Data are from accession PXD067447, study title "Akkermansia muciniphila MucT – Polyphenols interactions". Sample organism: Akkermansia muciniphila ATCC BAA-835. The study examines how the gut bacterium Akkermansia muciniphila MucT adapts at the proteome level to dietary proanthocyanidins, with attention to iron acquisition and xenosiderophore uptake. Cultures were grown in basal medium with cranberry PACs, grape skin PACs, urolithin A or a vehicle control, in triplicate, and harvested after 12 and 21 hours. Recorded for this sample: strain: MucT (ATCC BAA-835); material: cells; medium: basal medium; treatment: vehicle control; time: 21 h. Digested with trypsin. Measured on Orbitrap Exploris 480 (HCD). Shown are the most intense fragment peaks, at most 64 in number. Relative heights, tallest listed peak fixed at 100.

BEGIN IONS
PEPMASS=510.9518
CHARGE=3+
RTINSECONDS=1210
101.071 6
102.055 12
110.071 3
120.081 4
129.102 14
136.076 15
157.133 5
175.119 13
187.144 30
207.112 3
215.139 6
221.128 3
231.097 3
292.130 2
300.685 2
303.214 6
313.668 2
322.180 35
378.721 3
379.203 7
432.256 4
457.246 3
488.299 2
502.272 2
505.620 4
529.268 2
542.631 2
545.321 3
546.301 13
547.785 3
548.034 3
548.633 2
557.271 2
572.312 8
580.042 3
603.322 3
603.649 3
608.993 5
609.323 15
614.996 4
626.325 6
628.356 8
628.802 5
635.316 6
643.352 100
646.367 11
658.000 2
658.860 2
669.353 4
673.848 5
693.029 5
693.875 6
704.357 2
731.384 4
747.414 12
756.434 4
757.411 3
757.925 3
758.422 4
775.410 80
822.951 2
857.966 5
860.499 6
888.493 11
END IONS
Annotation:
mz,ion
643.352,y5
775.410,b7
322.180,y5^2
546.301,y4
175.119,y1
102.055,Imm-E
747.414,a7
888.493,b8
646.367,b6
628.356,b6-18
379.203,b7-18^2
303.214,y2
860.499,a8
626.325,y5-17
756.434,y6
120.081,Imm-F
432.256,y3
545.321,b5
231.097,internal TE
378.721,y6^2
313.668,y5-17^2
488.299,b4
529.268,y4-17
Likeliest peptide: ARLFGTEIPNEKR (99%)
Modified residues: none
Molecular formula: C67H111N21O20
Error: +1.4 ppm
Cleavages seen: 9 of 12
From protein: Small ribosomal subunit protein uS13 (rpsM, B2UNG5)
Measured neutral mass: 1529.834 Da
Residues the ladder does not order: A1-F4